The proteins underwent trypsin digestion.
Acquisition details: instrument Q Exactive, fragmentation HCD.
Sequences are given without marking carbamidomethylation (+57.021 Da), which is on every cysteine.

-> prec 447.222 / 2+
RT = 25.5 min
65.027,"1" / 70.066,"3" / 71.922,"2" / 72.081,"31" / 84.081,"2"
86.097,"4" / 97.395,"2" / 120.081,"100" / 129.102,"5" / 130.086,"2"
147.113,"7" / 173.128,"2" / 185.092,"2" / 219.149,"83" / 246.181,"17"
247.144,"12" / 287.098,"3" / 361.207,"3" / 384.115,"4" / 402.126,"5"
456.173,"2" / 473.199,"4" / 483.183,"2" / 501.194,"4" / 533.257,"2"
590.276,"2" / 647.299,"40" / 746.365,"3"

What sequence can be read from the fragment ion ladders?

The precursor sits at m/z 447.222 with charge 2+, so the neutral mass is 892.429 Da.

y ions: C-terminus first, starting mass water plus a proton (19.018):
y1 147.113: +128.095 = K
y2 246.181: +99.068 = V
y3 361.207: +115.026 = D
y5 533.257: +172.050 = a gap that fits D + G (order open)
y6 590.276: +57.019 = G
y7 647.299: +57.023 = G
y8 746.365: +99.066 = V
Gap between the last y ion and the whole peptide (MH+): 147.07 = F

What the steps support is FVGG[172.050]DVK; they leave the rest open.

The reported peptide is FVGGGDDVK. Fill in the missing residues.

GD accounts for the 172.050 gap (calc. 172.048).
The whole peptide comes to 892.429 Da, against 892.429 measured.

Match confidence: secure, 99%
Peak assignments: 72.08 V immonium, 84.08 K-NH3 immonium, 120.08 F immonium, 129.10 y1-H2O, 130.09 y1-NH3, 147.11 y1, 219.15 a2, 246.18 y2, 247.14 b2, 287.10 internal-GGGD, 361.21 y3, 533.26 y5, 590.28 y6, 647.30 y7, 746.37 y8